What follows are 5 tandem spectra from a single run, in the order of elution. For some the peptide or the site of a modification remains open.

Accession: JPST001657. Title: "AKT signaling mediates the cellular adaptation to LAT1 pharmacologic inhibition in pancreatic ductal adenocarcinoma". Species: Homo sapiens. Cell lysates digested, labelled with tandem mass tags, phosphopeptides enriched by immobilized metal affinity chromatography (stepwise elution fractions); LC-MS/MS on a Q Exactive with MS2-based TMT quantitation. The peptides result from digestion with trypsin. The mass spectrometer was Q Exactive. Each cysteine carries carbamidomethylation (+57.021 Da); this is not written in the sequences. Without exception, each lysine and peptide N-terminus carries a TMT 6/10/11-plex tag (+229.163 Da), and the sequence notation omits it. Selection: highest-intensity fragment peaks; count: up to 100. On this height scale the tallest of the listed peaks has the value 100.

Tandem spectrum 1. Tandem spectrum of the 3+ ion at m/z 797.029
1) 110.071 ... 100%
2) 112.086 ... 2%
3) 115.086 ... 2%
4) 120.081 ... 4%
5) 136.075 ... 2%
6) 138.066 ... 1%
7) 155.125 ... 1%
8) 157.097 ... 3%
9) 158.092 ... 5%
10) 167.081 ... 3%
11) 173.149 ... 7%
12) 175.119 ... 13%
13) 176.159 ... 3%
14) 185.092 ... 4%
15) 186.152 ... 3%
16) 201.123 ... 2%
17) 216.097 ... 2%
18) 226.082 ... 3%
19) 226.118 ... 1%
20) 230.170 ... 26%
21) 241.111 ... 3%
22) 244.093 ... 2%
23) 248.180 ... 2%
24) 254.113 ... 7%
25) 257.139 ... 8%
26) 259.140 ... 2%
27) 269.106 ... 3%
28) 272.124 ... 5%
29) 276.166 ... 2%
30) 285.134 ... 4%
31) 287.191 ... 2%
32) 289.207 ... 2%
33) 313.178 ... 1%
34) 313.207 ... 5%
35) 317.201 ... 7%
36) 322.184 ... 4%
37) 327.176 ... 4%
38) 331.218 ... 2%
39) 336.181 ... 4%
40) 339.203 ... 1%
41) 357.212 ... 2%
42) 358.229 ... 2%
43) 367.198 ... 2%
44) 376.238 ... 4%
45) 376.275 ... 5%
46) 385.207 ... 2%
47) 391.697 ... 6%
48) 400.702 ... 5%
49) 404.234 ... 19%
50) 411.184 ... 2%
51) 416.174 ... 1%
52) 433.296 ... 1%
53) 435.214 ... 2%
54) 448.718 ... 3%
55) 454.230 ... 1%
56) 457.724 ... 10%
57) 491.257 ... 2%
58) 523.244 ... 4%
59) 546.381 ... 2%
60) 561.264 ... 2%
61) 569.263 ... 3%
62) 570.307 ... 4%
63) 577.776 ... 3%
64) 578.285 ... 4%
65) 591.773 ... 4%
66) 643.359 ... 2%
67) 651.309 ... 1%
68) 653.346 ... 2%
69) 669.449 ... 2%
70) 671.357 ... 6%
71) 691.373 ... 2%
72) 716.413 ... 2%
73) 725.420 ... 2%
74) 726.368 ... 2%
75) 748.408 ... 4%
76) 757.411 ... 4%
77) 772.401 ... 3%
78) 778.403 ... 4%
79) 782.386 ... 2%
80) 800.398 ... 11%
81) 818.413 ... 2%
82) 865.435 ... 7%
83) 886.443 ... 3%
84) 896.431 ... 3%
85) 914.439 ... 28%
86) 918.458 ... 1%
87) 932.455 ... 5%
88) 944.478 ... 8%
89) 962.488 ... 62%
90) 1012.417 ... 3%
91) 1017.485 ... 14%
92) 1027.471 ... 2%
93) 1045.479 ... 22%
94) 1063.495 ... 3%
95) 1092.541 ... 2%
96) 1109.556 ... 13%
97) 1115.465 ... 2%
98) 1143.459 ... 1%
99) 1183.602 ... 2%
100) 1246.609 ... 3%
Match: SSPS(ph)TENMHFPSSISSQTR [medium]; SSPST(ph)ENMHFPSSISSQTR [very low]
What each peak is (top candidate): 110.071 = imm H | 112.086 = imm R-NH3 | 120.081 = imm F | 157.097 = int(SP-CO) | 158.092 = y1-NH3 | 167.081 = int(SP-H2O) | 175.119 = y1 | 185.092 = int(SP) | 201.123 = int(SI) | 216.097 = int(SQ) | 226.082 = int(EN-H2O) | 230.170 = whole tag | 241.111 = int(MH-CO) | 244.093 = int(EN) | 254.113 = int(PSS-H2O) | 257.139 = int(HF-CO) | 259.140 = y2-NH3 | 269.106 = int(MH) | 272.124 = int(PSS) | 276.166 = y2 | 285.134 = int(HF) | 289.207 = a1 | 317.201 = b1 | 376.238 = a2 | 385.207 = int(PSSI) | 404.234 = b2 | 416.174 = int(MHF) | 491.257 = y4 | 561.264 = y5-NH3 | 570.307 = b4-H3PO4 | 578.285 = y5 | 591.773 = b9-H3PO4^2 | 671.357 = b5-H3PO4 | 691.373 = y6 | 778.403 = y7 | 800.398 = b6-H3PO4 | 865.435 = y8 | 914.439 = b7-H3PO4 | 944.478 = y9-H2O | 962.488 = y9 | 1012.417 = b7 | 1045.479 = b8-H3PO4 | 1109.556 = y10 | 1115.465 = a8 | 1143.459 = b8 | 1246.609 = y11

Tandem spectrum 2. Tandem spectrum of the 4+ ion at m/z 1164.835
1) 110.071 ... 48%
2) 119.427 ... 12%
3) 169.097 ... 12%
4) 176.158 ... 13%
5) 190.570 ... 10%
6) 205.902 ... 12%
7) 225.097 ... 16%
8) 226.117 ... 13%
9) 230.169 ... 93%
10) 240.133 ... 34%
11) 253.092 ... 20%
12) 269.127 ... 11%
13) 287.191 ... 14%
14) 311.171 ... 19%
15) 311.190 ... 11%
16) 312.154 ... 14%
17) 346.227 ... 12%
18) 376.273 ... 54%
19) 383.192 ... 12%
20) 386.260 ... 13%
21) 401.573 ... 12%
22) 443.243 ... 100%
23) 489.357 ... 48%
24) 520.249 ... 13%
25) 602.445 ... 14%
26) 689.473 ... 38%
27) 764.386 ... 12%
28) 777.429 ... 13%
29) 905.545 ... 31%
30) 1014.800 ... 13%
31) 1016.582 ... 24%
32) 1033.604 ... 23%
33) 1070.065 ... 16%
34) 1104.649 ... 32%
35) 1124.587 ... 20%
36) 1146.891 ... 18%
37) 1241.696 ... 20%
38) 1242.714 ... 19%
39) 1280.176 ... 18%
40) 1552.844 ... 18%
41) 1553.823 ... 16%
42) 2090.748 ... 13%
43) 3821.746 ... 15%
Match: GSS(ph)PQNTTTPKPSVEGQQPAAAAACEPVDHAQSESILK [medium]; GS(ph)SPQNTTTPKPSVEGQQPAAAAACEPVDHAQSESILK [very low]; GSSPQNTTT(ph)PKPSVEGQQPAAAAACEPVDHAQSESILK [very low]
What each peak is (top candidate): 110.071 = imm H | 169.097 = int(PA) | 225.097 = int(DH-CO) | 226.117 = int(PQ) | 230.169 = whole tag | 240.133 = int(PAA) | 253.092 = int(DH) | 287.191 = b1 | 311.171 = int(PAAA) | 312.154 = int(PVD) | 346.227 = a2 | 376.273 = y1 | 443.243 = b3-H3PO4 | 489.357 = y2 | 520.249 = int(PVDHA) | 602.445 = y3 | 689.473 = y4 | 905.545 = y6 | 1016.582 = y7-NH3 | 1033.604 = y7 | 1104.649 = y8 | 1241.696 = y9 | 1552.844 = y12 | 3821.746 = b33-NH3

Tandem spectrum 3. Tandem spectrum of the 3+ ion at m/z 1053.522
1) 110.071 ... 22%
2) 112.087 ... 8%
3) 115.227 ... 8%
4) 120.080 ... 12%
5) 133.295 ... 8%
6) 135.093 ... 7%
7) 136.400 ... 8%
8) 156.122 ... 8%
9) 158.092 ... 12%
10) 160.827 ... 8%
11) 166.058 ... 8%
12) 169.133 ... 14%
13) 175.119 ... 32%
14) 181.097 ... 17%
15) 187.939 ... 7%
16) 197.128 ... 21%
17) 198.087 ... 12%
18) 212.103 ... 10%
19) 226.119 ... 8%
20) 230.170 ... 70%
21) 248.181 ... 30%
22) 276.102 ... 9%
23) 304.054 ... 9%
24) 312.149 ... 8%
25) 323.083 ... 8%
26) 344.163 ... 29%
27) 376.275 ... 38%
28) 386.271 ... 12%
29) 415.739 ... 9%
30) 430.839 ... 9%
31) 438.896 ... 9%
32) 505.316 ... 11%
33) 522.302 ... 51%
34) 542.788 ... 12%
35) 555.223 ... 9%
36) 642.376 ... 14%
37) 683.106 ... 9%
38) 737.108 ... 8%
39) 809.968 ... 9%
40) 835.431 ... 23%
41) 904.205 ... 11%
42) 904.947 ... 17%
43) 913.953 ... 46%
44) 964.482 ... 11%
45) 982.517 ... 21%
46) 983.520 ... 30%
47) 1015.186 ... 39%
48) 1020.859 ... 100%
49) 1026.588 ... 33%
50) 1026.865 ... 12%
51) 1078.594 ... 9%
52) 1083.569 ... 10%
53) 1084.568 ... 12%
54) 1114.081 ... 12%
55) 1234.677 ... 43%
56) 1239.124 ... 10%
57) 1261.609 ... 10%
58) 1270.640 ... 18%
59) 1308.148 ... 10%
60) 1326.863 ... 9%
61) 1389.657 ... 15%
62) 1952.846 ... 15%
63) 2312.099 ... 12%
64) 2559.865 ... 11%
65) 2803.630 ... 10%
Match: RGEAAGSPVPT(ph)PPRSPAQEEPTDFLSR [very low]; RGEAAGS(ph)PVPTPPRSPAQEEPTDFLSR [very low]; RGEAAGSPVPTPPRS(ph)PAQEEPTDFLSR [very low]
What each peak is (top candidate): 112.087 = imm R-NH3 | 120.080 = imm F | 158.092 = y1-NH3 | 175.119 = y1 | 230.170 = whole tag | 386.271 = b1 | 522.302 = y4 | 835.431 = y7 | 904.947 = y16-H2O^2 | 913.953 = y16^2 | 964.482 = y8 | 1020.859 = p-H3PO4^3 | 1234.677 = b11-H3PO4 | 1261.609 = b22^2 | 1389.657 = y12

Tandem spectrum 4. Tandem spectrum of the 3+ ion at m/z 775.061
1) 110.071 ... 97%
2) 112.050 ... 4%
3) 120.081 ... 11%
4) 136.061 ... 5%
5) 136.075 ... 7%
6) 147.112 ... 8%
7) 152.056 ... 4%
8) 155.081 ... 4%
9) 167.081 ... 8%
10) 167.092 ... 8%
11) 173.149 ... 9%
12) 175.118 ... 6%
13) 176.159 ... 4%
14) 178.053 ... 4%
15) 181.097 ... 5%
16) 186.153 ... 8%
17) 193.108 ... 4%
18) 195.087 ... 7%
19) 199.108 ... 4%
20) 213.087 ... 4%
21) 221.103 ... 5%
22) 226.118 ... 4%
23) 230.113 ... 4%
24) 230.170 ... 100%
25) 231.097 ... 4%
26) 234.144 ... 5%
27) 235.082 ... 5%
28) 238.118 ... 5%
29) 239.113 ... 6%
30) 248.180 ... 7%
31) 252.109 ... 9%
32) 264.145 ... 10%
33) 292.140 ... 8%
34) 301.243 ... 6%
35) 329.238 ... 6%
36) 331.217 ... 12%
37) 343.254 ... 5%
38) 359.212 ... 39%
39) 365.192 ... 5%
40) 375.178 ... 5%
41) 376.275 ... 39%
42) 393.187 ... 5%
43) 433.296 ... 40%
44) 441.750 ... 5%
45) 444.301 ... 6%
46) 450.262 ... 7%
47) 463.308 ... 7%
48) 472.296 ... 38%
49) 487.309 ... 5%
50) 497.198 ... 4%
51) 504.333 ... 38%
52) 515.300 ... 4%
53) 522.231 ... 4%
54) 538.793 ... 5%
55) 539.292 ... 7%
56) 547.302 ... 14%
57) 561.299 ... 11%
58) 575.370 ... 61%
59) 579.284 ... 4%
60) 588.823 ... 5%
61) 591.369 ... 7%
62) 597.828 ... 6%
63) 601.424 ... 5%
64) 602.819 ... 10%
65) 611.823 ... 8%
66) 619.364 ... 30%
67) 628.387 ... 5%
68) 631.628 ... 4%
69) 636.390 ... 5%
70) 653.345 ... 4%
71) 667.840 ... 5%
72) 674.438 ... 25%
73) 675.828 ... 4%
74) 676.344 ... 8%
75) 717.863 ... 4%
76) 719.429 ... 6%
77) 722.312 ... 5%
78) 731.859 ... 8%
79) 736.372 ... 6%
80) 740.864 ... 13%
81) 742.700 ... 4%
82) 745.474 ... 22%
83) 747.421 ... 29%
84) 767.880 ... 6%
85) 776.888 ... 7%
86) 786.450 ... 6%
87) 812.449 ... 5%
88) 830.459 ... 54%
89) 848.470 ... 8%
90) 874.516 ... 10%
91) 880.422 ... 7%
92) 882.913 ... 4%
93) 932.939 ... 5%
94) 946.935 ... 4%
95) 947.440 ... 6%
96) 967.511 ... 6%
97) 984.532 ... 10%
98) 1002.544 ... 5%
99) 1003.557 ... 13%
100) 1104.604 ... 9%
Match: ELFQT(ph)PGHTEEAVAAGK [fairly high]; ELFQTPGHT(ph)EEAVAAGK [very low]
Formula: C94[13C]8H162N23[15N]2O34P; Matched intensity: 69%; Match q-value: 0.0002
What each peak is (top candidate): 110.071 = imm H | 120.081 = imm F | 155.081 = int(PG) | 167.092 = int(GH-CO) | 195.087 = int(GH) | 213.087 = int(TE-H2O) | 221.103 = int(HT-H2O) | 230.170 = whole tag | 231.097 = int(TE) | 239.113 = int(HT) | 292.140 = int(PGH) | 331.217 = a1 | 359.212 = b1 | 376.275 = y1 | 393.187 = int(PGHT) | 433.296 = y2 | 444.301 = a2 | 472.296 = b2 | 487.309 = y3-NH3 | 497.198 = int(HTEE) | 504.333 = y3 | 522.231 = int(PGHTE) | 561.299 = b8-H3PO4^2 | 575.370 = y4 | 591.369 = a3 | 611.823 = b9-H3PO4^2 | 619.364 = b3 | 674.438 = y5 | 676.344 = b10-H3PO4^2 | 719.429 = a4 | 740.864 = b11-H3PO4^2 | 745.474 = y6 | 747.421 = b4 | 830.459 = b5-H3PO4 | 874.516 = y7 | 984.532 = b7-H3PO4 | 1003.557 = y8 | 1104.604 = y9

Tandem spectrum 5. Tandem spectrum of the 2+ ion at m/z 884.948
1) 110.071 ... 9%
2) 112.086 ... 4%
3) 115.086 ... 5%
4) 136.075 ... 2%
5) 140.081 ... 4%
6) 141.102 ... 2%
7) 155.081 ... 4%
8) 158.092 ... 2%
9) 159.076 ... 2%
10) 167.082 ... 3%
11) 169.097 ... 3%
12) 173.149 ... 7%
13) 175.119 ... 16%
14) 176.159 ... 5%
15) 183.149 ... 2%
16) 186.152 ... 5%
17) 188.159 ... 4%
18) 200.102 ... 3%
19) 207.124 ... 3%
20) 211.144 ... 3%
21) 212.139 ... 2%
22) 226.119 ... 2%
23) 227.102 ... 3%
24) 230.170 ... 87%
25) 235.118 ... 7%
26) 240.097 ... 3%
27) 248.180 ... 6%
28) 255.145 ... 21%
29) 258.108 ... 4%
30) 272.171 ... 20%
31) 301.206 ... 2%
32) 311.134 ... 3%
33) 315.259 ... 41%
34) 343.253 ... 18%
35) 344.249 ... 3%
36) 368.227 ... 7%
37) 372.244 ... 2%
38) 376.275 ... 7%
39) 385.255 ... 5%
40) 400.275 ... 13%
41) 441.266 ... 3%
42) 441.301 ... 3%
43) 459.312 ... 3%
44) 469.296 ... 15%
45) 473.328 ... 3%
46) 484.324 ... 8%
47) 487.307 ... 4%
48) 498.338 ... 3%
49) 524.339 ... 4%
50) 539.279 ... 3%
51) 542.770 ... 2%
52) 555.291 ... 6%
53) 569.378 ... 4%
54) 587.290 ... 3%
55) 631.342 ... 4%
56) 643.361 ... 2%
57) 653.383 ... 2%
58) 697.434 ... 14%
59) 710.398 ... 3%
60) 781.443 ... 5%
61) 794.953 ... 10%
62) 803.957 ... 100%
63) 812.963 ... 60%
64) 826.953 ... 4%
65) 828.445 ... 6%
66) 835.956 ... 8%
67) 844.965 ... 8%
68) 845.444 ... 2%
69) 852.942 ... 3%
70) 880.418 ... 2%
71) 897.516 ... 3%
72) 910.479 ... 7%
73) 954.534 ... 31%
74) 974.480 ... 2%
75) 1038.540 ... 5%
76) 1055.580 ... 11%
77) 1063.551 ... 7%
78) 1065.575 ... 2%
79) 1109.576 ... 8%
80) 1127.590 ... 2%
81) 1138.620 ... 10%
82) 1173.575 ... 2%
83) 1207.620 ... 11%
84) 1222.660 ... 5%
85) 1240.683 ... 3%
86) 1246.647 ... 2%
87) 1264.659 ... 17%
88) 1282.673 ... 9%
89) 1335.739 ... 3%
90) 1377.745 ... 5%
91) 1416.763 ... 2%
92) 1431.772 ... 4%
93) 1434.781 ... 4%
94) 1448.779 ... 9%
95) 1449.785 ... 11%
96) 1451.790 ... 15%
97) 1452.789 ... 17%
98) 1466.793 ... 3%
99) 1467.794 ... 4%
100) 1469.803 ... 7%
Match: IGS(ph)M(ox)TGAEQALLPR [fairly high]; IGSM(ox)T(ph)GAEQALLPR [very low]
Formula: C69[13C]4H127N19[15N]O26PS; Matched intensity: 41%; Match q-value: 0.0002
What each peak is (top candidate): 112.086 = imm R-NH3 | 158.092 = y1-NH3 | 175.119 = y1 | 230.170 = whole tag | 240.097 = int(GAE-H2O) | 255.145 = y2-NH3 | 258.108 = int(GAE) | 272.171 = y2 | 315.259 = a1 | 343.253 = b1 | 368.227 = y3-NH3 | 385.255 = y3 | 400.275 = b2 | 469.296 = b3-H3PO4 | 498.338 = y4 | 539.279 = a3 | 569.378 = y5 | 697.434 = y6 | 835.956 = p-H3PO4^2 | 845.444 = b7-H3PO4 | 852.942 = p-CH4SO^2 | 897.516 = y8 | 954.534 = y9 | 974.480 = b8-H3PO4 | 1055.580 = y10 | 1138.620 = y11-CH4SO | 1173.575 = b10-H3PO4